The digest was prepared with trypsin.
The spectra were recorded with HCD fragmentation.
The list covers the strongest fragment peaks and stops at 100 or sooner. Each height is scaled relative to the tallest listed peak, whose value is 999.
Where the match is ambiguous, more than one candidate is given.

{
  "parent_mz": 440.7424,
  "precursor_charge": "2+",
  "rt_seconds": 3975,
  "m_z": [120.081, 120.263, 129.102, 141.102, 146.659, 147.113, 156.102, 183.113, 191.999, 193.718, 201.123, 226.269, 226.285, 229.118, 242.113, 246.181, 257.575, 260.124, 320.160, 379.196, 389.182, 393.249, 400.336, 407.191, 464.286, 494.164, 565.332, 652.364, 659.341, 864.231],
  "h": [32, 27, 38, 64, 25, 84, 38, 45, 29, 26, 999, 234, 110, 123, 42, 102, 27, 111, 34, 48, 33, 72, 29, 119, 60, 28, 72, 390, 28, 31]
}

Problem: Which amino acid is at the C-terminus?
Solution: Lysine, written K.

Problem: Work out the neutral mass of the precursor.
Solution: Using (m/z − 1.00728) × 2, the mass is 879.470 Da.

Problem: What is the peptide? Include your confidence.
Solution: DLSTAFVK
Confidence: 99%

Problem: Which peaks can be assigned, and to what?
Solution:
m/z 120.081: F immonium
m/z 129.102: y1-H2O+
m/z 147.113: y1+
m/z 201.123: a2+
m/z 229.118: b2+
m/z 242.113: int. STA-H2O
m/z 246.181: y2+
m/z 260.124: int. STA
m/z 320.160: int. TAF
m/z 393.249: y3+
m/z 407.191: int. STAF
m/z 464.286: y4+
m/z 565.332: y5+
m/z 652.364: y6+

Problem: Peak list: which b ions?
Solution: b2.

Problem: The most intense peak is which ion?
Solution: m/z 201.123, ion a2+, the first 2 residues (DL), charge 1+, minus CO.

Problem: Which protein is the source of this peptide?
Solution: 38 kDa ribosome-associated protein (Rap38, Q6Y682, Chlamydomonas reinhardtii), residues 258 to 265.

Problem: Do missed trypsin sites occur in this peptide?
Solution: It has none.